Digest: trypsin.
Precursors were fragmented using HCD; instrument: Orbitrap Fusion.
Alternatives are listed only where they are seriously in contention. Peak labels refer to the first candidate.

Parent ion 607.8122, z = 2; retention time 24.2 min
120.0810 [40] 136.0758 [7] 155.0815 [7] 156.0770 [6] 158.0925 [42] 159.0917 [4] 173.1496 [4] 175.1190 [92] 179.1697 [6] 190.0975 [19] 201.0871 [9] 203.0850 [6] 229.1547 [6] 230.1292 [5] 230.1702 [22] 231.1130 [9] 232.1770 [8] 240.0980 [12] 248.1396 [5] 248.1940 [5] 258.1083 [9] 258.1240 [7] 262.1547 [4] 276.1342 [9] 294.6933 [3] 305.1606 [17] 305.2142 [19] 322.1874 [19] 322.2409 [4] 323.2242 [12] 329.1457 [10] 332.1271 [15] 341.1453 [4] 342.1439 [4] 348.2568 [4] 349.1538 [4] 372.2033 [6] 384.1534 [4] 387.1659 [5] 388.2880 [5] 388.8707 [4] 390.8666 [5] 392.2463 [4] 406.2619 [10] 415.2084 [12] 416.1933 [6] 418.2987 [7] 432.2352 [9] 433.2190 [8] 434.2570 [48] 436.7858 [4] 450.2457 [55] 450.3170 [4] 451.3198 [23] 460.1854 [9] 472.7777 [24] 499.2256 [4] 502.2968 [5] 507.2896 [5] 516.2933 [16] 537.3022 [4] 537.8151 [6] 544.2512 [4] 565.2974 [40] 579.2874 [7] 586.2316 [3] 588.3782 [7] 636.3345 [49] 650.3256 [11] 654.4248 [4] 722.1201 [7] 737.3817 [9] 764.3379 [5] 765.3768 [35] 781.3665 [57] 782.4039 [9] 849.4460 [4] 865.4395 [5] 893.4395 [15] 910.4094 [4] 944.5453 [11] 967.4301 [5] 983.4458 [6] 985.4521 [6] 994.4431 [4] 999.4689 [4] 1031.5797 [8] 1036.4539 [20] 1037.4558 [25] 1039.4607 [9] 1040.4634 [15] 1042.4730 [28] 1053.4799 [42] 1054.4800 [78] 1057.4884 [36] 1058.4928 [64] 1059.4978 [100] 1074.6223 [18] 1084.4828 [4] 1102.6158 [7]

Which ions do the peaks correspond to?
175.12  y1
781.37  y6
450.25  y3
636.33  b3
434.26  b1
158.09  y1-NH3
565.30  b2
120.08  imm F
765.38  b4
322.19  y2
305.21  cleaved tag
305.16  y2-NH3
332.13  int. MAE
893.44  b5
650.33  y5
406.26  a1
329.15  int. AEQ
737.38  a4
432.24  y3-H2O
460.19  int. MAEQ
433.22  y3-NH3
579.29  y4
865.44  a5
764.34  y6-NH3
537.30  a2

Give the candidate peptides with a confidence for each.
1. [TMTpro]-EMAEQFR [0.99]

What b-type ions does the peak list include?
b1, b2, b3, b4 and b5.